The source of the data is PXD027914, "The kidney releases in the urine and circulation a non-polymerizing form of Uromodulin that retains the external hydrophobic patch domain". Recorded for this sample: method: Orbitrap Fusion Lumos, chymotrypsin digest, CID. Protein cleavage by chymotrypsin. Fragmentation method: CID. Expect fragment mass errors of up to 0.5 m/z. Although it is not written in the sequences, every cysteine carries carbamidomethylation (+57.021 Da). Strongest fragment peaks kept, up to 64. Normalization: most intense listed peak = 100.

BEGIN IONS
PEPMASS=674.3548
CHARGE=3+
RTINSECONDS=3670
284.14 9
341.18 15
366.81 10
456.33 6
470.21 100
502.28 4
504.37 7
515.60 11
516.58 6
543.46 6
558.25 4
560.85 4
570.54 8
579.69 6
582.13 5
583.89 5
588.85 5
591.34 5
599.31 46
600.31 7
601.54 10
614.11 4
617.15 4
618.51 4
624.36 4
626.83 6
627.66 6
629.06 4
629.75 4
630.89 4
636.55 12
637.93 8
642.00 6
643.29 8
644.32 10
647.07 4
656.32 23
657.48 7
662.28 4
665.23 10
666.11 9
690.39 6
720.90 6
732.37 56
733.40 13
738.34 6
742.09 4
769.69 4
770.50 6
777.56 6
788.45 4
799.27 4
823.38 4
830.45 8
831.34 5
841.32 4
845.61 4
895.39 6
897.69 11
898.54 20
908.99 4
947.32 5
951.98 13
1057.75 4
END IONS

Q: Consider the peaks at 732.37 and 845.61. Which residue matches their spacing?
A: The gap equals 113.24 and corresponds to leucine or isoleucine (L/I), which has a residue mass of 113.08.

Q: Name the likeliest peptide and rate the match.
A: KVDLSFSPSQSLPASHAHL 0.99

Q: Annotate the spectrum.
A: y7 732.37 | y7 2+ 366.81 | y8 +L 845.61 | y17 2+ 897.69 | b4 456.33 | b5 +S 543.46 | b6 +F 690.39 | b7 +S 777.56 | b11 2+ 588.85 | b12-H2O 2+ 636.55 | y7 iso1 733.40

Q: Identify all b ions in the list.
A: b4, b5, b6, b7 and b11.

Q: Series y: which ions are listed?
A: y7, y8 and y17.